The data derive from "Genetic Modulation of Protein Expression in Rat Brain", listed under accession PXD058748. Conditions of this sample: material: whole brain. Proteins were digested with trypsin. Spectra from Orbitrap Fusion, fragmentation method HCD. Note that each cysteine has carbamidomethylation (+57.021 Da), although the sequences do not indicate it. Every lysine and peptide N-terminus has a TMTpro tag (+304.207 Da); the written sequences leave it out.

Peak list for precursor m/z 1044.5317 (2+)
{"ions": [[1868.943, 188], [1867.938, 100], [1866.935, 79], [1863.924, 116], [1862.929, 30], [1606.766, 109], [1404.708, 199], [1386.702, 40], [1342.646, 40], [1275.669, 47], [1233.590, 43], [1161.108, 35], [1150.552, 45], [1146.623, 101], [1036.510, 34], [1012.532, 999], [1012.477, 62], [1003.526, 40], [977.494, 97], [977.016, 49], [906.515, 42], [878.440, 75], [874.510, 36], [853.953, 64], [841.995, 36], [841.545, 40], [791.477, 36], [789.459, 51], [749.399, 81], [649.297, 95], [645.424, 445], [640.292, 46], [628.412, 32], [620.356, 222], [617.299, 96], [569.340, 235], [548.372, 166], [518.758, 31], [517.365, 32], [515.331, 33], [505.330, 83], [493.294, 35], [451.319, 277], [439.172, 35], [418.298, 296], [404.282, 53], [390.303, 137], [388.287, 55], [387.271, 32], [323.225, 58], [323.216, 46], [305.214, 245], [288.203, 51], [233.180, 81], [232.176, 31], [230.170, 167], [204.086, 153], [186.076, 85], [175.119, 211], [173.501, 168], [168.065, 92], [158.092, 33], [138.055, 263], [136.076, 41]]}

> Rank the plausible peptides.
LSDEEGTNM(+15.99)YLQLVR
Assignment confidence: very strong, 99%
Other candidates: n/a

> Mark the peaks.
imm Y = 136.076 | y1-17 = 158.092 | y1 = 175.119 | cleaved tag = 305.214 | y3 = 387.271 | a1 = 390.303 | b1 = 418.298 | b2 = 505.330 | y4 = 515.331 | b3 = 620.356 | y5 = 628.412 | b4 = 749.399 | y6 = 791.477 | y7-64 = 874.510 | b5 = 878.440 | p-64(2+) = 1012.532 | b7 = 1036.510 | y10-64 = 1146.623 | b8 = 1150.552 | b9-64 = 1233.590 | y11-64 = 1275.669 | y12-64 = 1404.708 | y14-64 = 1606.766

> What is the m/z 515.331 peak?
The signal at m/z 515.331 is annotated y4: the last 4 residues (QLVR), charge 1+.

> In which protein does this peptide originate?
N-terminal EF-hand calcium-binding protein 2 (Necab2, F1LQY6), residues 278 to 292.

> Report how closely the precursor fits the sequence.
Against the calculated m/z of 1044.5338, the error is -2.0 ppm.